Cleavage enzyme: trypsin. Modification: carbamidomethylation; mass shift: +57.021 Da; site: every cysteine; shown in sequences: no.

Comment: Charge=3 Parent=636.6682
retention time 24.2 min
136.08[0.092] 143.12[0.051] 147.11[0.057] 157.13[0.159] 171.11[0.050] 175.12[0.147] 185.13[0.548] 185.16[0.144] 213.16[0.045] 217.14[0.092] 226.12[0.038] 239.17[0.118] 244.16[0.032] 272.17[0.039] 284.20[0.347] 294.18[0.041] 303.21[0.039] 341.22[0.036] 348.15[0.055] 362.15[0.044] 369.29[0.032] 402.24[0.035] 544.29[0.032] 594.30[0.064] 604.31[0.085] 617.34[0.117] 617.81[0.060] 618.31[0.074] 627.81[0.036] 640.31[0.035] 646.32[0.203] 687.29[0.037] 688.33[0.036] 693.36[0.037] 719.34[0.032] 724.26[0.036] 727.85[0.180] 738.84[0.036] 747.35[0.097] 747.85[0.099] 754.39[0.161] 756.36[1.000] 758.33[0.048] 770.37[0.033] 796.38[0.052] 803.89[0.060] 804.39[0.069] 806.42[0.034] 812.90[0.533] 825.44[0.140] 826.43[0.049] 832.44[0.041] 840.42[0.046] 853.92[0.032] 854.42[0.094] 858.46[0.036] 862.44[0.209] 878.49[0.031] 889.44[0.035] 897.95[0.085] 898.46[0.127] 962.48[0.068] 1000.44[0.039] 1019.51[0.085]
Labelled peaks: y1 at 175.12; y3 at 402.24; y5 at 617.34; y6 at 754.39; y7 at 825.44; y8 at 962.48; y9 at 1019.51; y11++ at 617.81; y12++ at 646.32; y13++ at 727.85; y14++ at 756.36; y15++ at 812.90; y16++ at 862.44; y17++ at 897.95; b2 at 185.13; b3 at 284.20; y14-H2O++ at 747.35; y14-NH3++ at 747.85; y15-H2O++ at 803.89; y15-NH3++ at 804.39; y16-NH3++ at 853.92; y17-NH3++ at 889.44; a2 at 157.13; int AV-CO at 143.12; int AV at 171.11; int VI-CO at 185.16; int VI at 213.16; int AVIG at 341.22; imm Y at 136.08; y11++ iso1 at 618.31; y17++ iso1 at 898.46
Call: IAVIGYGSQGHAHSQNLR
Probability: 99%
Modified residues: none
Formula: C82H130N28O25
Theoretical neutral mass: 1906.9762 Da
Mass error: +3.4 ppm
Bond coverage: 14 of 17
Precursor neutral mass: 1906.983 Da